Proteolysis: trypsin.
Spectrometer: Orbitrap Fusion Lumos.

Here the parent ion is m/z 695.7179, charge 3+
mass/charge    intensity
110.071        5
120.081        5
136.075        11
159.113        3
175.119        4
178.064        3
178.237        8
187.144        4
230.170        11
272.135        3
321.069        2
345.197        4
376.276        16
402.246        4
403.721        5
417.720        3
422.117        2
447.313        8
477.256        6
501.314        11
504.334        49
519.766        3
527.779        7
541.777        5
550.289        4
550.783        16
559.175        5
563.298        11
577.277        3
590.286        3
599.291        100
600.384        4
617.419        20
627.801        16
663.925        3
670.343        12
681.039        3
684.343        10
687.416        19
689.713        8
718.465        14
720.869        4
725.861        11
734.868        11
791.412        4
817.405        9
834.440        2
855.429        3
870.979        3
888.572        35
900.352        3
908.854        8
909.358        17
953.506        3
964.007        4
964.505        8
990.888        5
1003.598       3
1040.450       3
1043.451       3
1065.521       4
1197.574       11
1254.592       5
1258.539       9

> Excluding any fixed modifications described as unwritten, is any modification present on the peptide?
Yes: a TMT 6/10/11-plex tag on the N-terminus, deamidation on N8 and a TMT 6/10/11-plex tag on K15.

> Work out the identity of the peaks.
120.081 (F immonium), 230.170 (intact tag), 345.197 (b1), 376.276 (y1), 417.720 (b5^2+), 447.313 (y2), 504.334 (y3), 541.777 (b7^2+), 590.286 (b8-18^2+), 599.291 (b8^2+), 617.419 (y4), 627.801 (b9^2+), 670.343 (b4-17), 684.343 (b10^2+), 689.713 (precursor-18^3+), 718.465 (y5), 725.861 (b11-18^2+), 734.868 (b11^2+), 791.412 (b12^2+), 817.405 (b5-17), 870.979 (y14^2+), 888.572 (y7), 1003.598 (y8), 1065.521 (b7-17), 1197.574 (b8), 1254.592 (b9)

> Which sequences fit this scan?
(+229.16)-DREGFFTN(+0.98)GLTLGAK(+229.16)
Estimated probability: 0.99

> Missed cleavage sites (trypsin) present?
1 left uncut: after R2.